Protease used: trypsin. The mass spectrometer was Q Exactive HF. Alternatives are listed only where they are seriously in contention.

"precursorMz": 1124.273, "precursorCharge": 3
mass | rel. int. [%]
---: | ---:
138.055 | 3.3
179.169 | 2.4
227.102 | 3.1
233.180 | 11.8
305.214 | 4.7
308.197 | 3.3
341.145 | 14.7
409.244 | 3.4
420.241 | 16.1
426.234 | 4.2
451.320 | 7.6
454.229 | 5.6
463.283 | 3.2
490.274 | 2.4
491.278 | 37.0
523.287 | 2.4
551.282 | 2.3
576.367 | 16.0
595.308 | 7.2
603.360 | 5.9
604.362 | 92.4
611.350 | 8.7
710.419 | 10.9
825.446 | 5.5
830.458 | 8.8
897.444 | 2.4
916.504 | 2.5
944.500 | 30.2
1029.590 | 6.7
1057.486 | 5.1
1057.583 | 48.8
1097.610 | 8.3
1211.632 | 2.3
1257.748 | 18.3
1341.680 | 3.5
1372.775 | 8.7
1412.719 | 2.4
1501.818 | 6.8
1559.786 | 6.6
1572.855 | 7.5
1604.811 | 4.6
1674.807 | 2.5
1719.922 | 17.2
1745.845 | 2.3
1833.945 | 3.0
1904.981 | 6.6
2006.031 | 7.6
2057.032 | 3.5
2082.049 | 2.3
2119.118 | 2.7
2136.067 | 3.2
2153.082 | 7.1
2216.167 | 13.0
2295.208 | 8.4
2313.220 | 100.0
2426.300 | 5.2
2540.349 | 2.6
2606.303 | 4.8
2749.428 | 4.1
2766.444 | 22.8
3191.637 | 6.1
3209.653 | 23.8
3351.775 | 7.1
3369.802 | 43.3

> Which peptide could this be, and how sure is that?
(+304.21)-DAIPENLPPLTADFAEDK(+304.21)DVC(+57.02)K(+304.21)
ID confidence: firm

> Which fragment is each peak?
ion	m/z
y1	451.32
y2	611.35
y3	710.42
y4	825.45
y5	1257.75
y6	1372.78
y7	1501.82
y8	1572.86
y9	1719.92
b1	420.24
b2	491.28
b3	604.36
b5	830.46
b6	944.50
b7	1057.58
y19-H2O	2749.43
a2	463.28
a3	576.37
a6	916.50
a7	1029.59
PE internal	227.10
LPP internal	308.20
PEN internal	341.15
PPLT internal	409.24
IPEN internal	454.23
PENLP internal	551.28
PPLTAD internal	595.31
whole tag	305.21

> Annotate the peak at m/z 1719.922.
The ion y9 accounts for m/z 1719.922: the last 9 residues (FAEDKDVCK), charge 1+.